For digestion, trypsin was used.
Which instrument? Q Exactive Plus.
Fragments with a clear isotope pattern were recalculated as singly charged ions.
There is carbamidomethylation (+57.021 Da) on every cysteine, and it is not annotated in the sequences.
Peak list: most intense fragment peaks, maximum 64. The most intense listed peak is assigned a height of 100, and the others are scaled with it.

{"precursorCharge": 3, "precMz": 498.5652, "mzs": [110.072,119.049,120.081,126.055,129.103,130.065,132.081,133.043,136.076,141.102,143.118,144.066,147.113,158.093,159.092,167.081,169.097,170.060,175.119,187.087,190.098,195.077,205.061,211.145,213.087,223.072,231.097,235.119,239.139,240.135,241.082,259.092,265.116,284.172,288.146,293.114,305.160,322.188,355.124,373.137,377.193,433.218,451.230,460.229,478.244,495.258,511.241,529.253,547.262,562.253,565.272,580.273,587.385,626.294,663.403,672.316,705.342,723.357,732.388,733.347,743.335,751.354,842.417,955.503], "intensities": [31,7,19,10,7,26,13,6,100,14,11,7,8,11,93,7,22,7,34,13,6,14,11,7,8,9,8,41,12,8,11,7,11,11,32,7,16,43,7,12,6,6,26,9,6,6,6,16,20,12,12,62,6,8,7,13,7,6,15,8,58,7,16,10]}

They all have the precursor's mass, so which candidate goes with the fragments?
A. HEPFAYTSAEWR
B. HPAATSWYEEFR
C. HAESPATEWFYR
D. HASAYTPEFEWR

B; HPAATSWYEEFR.

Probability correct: 99%
Annotated peaks: imm(H) (110.072), imm(F) (120.081), imm(Y) (136.076), int(PA-CO) (141.102), y1-NH3 (158.093), imm(W) (159.092), int(PA) (169.097), y1 (175.119), int(EE-CO) (231.097), b2 (235.119), int(PAA) (240.135), int(EE-H2O) (241.082), int(EE) (259.092), b3-H2O (288.146), int(YE) (293.114), y2-NH3 (305.160), y2 (322.188), b4 (377.193), y3-H2O (433.218), y3 (451.230), b5-H2O (460.229), b5 (478.244), b6-H2O (547.262), b6 (565.272), y4 (580.273), a7 (723.357), b7-H2O (733.347), y5 (743.335), b7 (751.354)